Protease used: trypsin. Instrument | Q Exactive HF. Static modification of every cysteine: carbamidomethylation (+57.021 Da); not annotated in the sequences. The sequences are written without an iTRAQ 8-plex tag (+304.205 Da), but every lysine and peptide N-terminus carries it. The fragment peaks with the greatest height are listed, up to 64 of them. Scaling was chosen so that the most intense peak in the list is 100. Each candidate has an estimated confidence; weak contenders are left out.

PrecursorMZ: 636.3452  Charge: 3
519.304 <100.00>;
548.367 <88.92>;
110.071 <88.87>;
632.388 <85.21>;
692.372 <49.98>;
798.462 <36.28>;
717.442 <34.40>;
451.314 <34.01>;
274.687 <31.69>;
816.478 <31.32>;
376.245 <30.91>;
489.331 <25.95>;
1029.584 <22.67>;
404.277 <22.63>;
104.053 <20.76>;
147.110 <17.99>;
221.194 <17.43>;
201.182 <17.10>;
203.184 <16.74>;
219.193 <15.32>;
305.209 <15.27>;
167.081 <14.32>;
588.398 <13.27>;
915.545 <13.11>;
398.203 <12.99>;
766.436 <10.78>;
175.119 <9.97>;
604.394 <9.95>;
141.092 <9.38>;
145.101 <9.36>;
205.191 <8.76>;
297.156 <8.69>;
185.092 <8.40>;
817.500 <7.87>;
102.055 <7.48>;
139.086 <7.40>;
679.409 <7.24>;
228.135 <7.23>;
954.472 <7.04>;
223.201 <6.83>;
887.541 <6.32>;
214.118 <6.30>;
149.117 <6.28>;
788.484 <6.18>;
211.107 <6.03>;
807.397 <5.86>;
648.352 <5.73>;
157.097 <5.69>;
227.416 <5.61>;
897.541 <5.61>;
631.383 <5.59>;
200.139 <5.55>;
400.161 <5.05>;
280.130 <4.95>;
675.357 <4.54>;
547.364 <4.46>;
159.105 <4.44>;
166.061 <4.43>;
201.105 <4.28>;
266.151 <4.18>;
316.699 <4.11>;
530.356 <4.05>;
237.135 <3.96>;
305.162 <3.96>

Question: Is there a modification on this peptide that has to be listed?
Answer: No, there is none to report.

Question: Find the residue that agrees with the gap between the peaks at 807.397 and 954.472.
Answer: For a gap of 147.075, the match is phenylalanine (F), with residue mass 147.068.

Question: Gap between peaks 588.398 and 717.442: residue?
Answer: Gap of 129.044 observed, consistent with residue mass 129.043 for glutamate (E).

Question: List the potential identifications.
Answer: AIVEVHFDPTTAFR
Estimated confidence: almost certain

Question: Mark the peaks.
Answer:
ion	m/z
y1	175.119
y6	692.372
y7	807.397
y8	954.472
b1	376.245
b2	489.331
b3	588.398
b4	717.442
y2-NH3	305.162
y6-NH3	675.357
HFD internal	400.161
E immonium	102.055
H immonium	110.071
intact tag	305.209
Further peaks fit a co-eluting peptide: VDLPSVNLSMPK, 3+, precursor 636.70. Ions: y1 451.314, b2 519.304, y2 548.367, b3 632.388, y3 679.409, y4 766.436, b5 816.478, b6 915.545, b7 1029.584